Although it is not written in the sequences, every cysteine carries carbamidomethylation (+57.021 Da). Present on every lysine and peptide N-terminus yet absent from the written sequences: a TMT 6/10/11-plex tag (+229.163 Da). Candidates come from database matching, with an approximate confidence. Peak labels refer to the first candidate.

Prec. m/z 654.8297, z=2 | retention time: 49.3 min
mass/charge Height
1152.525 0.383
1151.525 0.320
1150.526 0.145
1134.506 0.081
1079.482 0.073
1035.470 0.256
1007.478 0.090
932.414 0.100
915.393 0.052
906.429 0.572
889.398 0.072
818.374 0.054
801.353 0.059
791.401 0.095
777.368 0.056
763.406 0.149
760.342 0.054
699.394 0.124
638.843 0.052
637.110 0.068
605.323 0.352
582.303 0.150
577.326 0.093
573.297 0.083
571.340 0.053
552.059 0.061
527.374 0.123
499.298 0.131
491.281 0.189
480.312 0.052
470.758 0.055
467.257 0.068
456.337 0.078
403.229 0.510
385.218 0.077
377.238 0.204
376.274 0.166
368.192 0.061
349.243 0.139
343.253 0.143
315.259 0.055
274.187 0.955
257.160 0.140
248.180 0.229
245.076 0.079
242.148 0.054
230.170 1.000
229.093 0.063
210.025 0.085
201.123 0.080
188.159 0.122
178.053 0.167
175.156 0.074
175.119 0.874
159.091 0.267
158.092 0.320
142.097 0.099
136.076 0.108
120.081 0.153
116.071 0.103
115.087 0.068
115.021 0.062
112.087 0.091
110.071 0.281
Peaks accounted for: 175.119 is y1 | 274.187 is y2 | 403.229 is y3 | 818.374 is y6 | 932.414 is y7 | 377.238 is b1 | 491.281 is b2 | 605.323 is b3 | 791.401 is b4 | 906.429 is b5 | 1035.470 is b6 | 158.092 is y1-NH3 | 257.160 is y2-NH3 | 385.218 is y3-H2O | 801.353 is y6-NH3 | 915.393 is y7-NH3 | 889.398 is b5-NH3 | 349.243 is a1 | 577.326 is a3 | 763.406 is a4 | 1007.478 is a6 | 229.093 is int(NN) | 245.076 is int(DE) | 112.087 is R-NH3 immonium | 120.081 is F immonium | 159.091 is W immonium | 230.170 is tag ion
Interpretation: FNNWDEVR, 99%
Theoretical neutral mass: 1307.6461 Da
Precursor mass error: -1.0 ppm
Share of listed intensity explained: 63%
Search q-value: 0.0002

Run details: Proteins were digested with trypsin.